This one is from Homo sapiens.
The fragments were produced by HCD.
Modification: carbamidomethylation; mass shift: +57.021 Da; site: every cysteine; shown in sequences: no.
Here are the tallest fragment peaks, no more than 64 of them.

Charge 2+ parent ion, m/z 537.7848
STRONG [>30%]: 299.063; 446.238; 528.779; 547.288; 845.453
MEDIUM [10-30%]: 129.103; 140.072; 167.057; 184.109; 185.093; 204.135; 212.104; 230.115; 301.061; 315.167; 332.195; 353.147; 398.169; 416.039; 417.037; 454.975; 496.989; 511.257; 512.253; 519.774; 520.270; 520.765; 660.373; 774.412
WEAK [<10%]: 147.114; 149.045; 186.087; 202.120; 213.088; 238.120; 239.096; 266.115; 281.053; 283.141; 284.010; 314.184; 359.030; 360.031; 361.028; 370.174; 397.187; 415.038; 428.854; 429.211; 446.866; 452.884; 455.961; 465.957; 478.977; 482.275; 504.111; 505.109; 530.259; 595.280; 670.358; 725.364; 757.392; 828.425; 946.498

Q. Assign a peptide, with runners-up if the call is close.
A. QTANLTNQGK (99%)

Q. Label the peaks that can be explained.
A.
129.10,y1-H2O
147.11,y1
186.09,internal AN
202.12,a2
204.14,y2
212.10,b2-H2O
213.09,b2-NH3
230.12,b2
283.14,b3-H2O
314.18,y3-H2O
315.17,y3-NH3
332.20,y3
397.19,b4-H2O
398.17,b4-NH3
429.21,y4-NH3
446.24,y4
511.26,b5-NH3
528.78,precursor-H2O(2+)
530.26,y5-NH3
547.29,y5
660.37,y6
725.36,b7-H2O
757.39,y7-NH3
774.41,y7
828.43,y8-NH3
845.45,y8
946.50,y9